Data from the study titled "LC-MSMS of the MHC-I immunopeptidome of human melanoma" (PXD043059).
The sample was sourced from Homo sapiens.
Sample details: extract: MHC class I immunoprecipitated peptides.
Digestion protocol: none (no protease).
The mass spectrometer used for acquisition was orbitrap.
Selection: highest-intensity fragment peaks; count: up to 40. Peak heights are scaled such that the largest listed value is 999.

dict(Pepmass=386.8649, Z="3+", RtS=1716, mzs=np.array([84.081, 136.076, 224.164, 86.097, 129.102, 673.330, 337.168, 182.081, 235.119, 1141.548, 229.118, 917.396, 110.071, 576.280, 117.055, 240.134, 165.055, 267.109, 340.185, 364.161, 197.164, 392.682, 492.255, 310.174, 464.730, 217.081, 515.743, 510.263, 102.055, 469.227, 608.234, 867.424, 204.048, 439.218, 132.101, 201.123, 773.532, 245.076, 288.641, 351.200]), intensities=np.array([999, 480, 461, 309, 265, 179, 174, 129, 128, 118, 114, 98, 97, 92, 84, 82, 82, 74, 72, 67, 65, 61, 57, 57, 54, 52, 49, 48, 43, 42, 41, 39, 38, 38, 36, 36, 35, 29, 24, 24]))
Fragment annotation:
84.081	imm K-NH3
136.076	imm Y
86.097	imm L/I
673.330	y5
337.168	y5²⁺
182.081	y1
235.119	b4-NH3²⁺
229.118	internal-LD
917.396	y7
110.071	imm H
576.280	y4
267.109	internal-HE
340.185	b3-NH3
364.161	internal-EPH
392.682	y6-H2O²⁺
492.255	internal-PHEK
310.174	y2
217.081	internal-DE-CO
515.743	y8²⁺
102.055	imm E
469.227	b4-NH3
439.218	y3
201.123	internal-LD-CO
245.076	internal-DE
288.641	y4²⁺
Proposed peptide: KLDEPHEKY
Match probability: 99%
Close rivals: -
Monoisotopic mass: 1157.5717 Da | Mass error: +1.0 ppm | Backbone bonds with an ion: 7 of 8 | Protein's organism: Homo sapiens | Observed mass: 1157.573 Da